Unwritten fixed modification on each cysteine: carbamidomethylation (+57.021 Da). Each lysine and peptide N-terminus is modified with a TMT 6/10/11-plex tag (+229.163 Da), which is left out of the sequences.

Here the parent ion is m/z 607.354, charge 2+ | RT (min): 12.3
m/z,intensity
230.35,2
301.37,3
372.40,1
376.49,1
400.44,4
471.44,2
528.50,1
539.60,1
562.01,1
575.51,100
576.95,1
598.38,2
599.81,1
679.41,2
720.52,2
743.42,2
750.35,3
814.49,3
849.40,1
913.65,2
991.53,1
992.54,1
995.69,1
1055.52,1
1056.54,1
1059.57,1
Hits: {"AVAGM[Oxidation]YK": "good, 90%"}
Elemental formula: C49[13C]8H94N10[15N]2O14S | Calculated mass: 1212.6942 Da | Share of listed intensity explained: 11% | Backbone bonds with an ion: 4 of 6 | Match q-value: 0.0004 | Protein match: Protein PRRC1 (Prrc1, Q3UPH1) | Location: 429-435 | Residues whose order the peaks leave open: M5-K7
Annotation: 301.37 = b1; 400.44 = b2; 471.44 = b3; 528.50 = b4; 598.38 = prec-H2O^2+; 814.49 = y5

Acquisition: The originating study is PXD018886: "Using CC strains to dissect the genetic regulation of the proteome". The sample originates from Mus musculus. The sample: material: liver; strain: Collaborative Cross inbred strains (mixed); mixed: 10 Collaborative Cross mice of both sexes plus pooled reference channel. Enzymatic digestion was performed using trypsin. Peptides were fragmented with CID and the spectra were recorded on Orbitrap Fusion Lumos. MS2 resolution: low (0.5 m/z tolerance).